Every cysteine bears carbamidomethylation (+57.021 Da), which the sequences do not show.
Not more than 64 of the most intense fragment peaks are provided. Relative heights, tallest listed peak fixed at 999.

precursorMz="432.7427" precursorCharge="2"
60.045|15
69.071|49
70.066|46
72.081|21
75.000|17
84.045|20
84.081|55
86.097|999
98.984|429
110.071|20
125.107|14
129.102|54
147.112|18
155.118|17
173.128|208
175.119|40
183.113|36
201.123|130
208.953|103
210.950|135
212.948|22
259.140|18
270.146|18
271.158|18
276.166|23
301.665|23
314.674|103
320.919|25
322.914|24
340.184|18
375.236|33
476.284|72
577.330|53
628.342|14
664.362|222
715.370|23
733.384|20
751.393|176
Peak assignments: 60.045 [imm. S], 72.081 [imm. V], 86.097 [imm. L/I], 173.128 [a2], 175.119 [y1], 183.113 [b2-18], 201.123 [b2], 259.140 [y2-17], 270.146 [b3-18], 276.166 [y2], 375.236 [y3], 476.284 [y4], 577.330 [y5], 664.362 [y6], 733.384 [y7-18], 751.393 [y7]
Assignment: ISSTTVTR, 99%
Mods: none
Elemental formula: C35H65N11O14
Monoisotopic mass: 863.4712 Da
Mass error: -0.5 ppm
Bond coverage: 7 of 7
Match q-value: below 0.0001
Observed mass: 863.471 Da
Residues whose order the peaks leave open: none

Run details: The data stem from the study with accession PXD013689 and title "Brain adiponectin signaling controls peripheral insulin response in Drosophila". The biological source of the sample is Drosophila melanogaster. The digestion used trypsin. Source instrument: Q Exactive.